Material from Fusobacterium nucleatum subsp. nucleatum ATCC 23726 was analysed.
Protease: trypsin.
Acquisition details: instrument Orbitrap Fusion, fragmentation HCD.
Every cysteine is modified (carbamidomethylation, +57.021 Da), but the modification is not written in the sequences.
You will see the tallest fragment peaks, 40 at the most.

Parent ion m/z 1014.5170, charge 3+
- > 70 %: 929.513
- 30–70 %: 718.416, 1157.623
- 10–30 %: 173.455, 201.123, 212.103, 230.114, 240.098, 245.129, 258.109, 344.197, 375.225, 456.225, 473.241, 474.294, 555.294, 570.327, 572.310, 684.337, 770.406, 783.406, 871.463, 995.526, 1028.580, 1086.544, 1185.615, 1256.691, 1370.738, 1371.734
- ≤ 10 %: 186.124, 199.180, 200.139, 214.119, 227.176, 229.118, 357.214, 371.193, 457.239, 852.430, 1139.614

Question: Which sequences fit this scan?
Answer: AKQEIAETTNVTQEQNVEVPNPFVEVK (prob. 99%)

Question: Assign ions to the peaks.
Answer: 186.124 is int NV-CO, 200.139 is b2+, 201.123 is int VT, 212.103 is int PN, 214.119 is int NV, 229.118 is int VE, 230.114 is int TQ, 240.098 is int QE-H2O, 245.129 is int PF, 258.109 is int QE, 344.197 is int PFV, 357.214 is y3-H2O+, 371.193 is int QEI, 375.225 is y3+, 456.225 is int PNPF, 457.239 is b4+, 473.241 is int PFVE, 474.294 is y4+, 555.294 is int PNPFV, 570.327 is b5+, 572.310 is int PFVEV, 684.337 is int PNPFVE, 718.416 is y6+, 770.406 is b7+, 929.513 is y8+, 1028.580 is y9+, 1086.544 is b10+, 1139.614 is y10-H2O+, 1157.623 is y10+, 1185.615 is b11+, 1256.691 is y11+, 1370.738 is y12+, 1371.734 is y12+ isotope

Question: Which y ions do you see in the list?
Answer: y3, y4, y6, y8, y9, y10, y11 and y12.

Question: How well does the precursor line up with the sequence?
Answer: The error is -2.0 ppm, given a calculated m/z of 1014.5190.

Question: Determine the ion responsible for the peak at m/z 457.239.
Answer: Ion: b4+. m/z: 457.239. Corresponds to the first 4 residues (AKQE), charge 1+.

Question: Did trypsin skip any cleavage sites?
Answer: Missed cleavage count: 1; located after K2.